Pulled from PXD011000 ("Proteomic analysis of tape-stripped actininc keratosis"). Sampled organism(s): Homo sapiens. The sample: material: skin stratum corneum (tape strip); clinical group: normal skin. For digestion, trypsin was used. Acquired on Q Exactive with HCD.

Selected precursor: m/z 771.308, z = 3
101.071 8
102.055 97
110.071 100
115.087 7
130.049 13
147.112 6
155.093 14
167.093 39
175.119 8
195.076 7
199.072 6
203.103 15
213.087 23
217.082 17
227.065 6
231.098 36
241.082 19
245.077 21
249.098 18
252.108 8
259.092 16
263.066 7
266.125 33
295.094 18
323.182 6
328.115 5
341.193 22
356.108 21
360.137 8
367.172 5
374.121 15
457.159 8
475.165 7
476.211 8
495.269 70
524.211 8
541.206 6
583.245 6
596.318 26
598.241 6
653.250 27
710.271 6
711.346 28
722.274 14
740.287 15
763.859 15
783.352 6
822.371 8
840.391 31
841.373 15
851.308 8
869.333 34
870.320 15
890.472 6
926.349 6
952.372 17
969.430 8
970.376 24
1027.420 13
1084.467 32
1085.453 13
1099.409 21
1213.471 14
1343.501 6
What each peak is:
- 147.112: y1 +K
- 341.193: y2 +H[Carbamidomethyl]
- 495.269: y4 +PG
- 596.318: y5 +T
- 711.346: y6 +D
- 840.391: y7 +E
- 969.430: y8 +E
- 1084.467: y9 +D
- 266.125: b2 +HQ
- 524.211: b4 +EE
- 653.250: b5 +E
- 740.287: b6 +S
- 869.333: b7 +E
- 970.376: b8 +T
- 1099.409: b9 +E
- 1343.501: b11 +ED
- 323.182: y2-H2O
- 822.371: y7-H2O
- 476.211: y8-H2O++
- 598.241: y10-H2O++
- 249.098: b2-NH3
- 722.274: b6-H2O
- 851.308: b7-H2O
- 952.372: b8-H2O
- 541.206: b9-H2O++
- 367.172: a3
- 199.072: internal ES-H2O
- 203.103: internal ET-CO
- 213.087: internal ET-H2O
- 217.082: internal ES
- 227.065: internal ED-H2O
- 231.098: internal ET
- 241.082: internal EE-H2O
- 245.077: internal ED
- 252.108: internal GH[Carbamidomethyl]
- 259.092: internal EE
- 356.108: internal EED-H2O
- 374.121: internal EED
- 475.165: internal EEES
- 101.071: imm(Q)
- 102.055: imm(E)
- 110.071: imm(H)
Interpretation: HQEEESETEEDEEDTPGH[Carbamidomethyl]K
Certainty: 0.75
Other possibilities: none